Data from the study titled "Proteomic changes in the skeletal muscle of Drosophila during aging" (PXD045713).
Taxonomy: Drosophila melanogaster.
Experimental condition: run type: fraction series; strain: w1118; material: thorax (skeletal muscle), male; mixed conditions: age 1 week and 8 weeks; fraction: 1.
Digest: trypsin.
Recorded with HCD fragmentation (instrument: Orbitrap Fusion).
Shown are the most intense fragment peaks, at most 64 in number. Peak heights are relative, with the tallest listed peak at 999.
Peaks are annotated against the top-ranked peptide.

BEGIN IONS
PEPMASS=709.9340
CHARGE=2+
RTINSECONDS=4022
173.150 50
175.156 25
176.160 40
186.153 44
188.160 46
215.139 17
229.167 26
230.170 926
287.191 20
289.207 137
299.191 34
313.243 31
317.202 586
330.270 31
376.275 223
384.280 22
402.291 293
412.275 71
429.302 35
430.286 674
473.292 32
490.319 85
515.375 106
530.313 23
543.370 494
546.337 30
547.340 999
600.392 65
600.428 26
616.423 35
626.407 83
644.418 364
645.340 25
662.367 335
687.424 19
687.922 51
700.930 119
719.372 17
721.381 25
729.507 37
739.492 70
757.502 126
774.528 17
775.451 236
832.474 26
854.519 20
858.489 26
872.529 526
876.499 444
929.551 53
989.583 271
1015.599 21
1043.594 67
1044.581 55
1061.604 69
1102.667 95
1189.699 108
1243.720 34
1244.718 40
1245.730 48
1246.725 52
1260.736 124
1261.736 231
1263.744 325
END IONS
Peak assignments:
215.139	IT internal
230.170	whole tag
289.207	a1
317.202	b1
376.275	y1
402.291	a2
412.275	b2-H2O
430.286	b2
473.292	y2-NH3
490.319	y2
515.375	a3
530.313	y3-NH3
543.370	b3
547.340	y3
616.423	a4
626.407	b4-H2O
644.418	b4
645.340	y4-NH3
662.367	y4
700.930	parent-H2O 2+
729.507	a5
739.492	b5-H2O
757.502	b5
775.451	y5
854.519	b6-H2O
858.489	y6-H2O
872.529	b6
876.499	y6
929.551	b7
989.583	y7
1015.599	a8
1043.594	b8
1102.667	y8
Ranking:
1) (tmt)-SIITLDGNK(tmt) | near certain
Chemical formula: C57[13C]8H113N13[15N]2O19
Mass error: -0.8 ppm
Intensity explained: 81%
Backbone bonds with an ion: 8 of 8